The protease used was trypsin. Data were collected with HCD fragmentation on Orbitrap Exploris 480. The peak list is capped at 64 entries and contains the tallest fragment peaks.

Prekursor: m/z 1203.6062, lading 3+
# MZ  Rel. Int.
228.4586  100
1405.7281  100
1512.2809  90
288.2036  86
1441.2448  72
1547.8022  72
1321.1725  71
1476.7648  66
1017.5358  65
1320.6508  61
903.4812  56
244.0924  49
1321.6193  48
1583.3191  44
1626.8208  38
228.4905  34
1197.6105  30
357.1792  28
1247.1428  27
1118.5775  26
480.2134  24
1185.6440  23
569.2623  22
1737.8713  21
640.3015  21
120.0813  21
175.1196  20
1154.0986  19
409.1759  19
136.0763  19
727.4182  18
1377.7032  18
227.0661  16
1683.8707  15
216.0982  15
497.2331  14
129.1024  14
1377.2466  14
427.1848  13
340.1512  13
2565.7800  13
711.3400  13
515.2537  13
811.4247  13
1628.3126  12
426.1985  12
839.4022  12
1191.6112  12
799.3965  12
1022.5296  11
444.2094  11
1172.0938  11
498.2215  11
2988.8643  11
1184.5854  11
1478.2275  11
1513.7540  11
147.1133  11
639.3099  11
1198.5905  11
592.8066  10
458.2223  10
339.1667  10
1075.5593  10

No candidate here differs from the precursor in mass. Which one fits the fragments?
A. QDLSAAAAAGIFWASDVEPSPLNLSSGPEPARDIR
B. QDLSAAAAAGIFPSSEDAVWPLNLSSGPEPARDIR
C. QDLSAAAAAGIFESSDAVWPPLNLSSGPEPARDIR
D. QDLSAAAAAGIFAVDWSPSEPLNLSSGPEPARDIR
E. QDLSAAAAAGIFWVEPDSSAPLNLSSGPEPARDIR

A

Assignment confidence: confident, 99%
Annotation: [(120.0813, "immonium F"), (175.1196, "y1"), (216.0982, "a2"), (227.0661, "b2-NH3"), (244.0924, "b2"), (288.2036, "y2"), (339.1667, "b3-H2O"), (340.1512, "b3-NH3"), (357.1792, "b3"), (426.1985, "b4-H2O"), (427.1848, "b4-NH3"), (444.2094, "b4"), (497.2331, "b5-H2O"), (498.2215, "b5-NH3"), (515.2537, "b5"), (569.2623, "b6-NH3"), (592.8066, "y11^2"), (639.3099, "b7-H2O"), (640.3015, "b7-NH3"), (711.3400, "b8-NH3"), (727.4182, "y6"), (799.3965, "b9"), (811.4247, "y15^2"), (839.4022, "b10-NH3"), (903.4812, "y17^2"), (1017.5358, "y19^2"), (1118.5775, "y21^2"), (1154.0986, "y22^2"), (1184.5854, "y11"), (1197.6105, "parent-H2O^3"), (1247.1428, "y23^2"), (1320.6508, "y24^2"), (1405.7281, "y26^2"), (1441.2448, "y27^2"), (1476.7648, "y28^2"), (1512.2809, "y29^2"), (1547.8022, "y30^2"), (1583.3191, "y31^2"), (1626.8208, "y32^2")]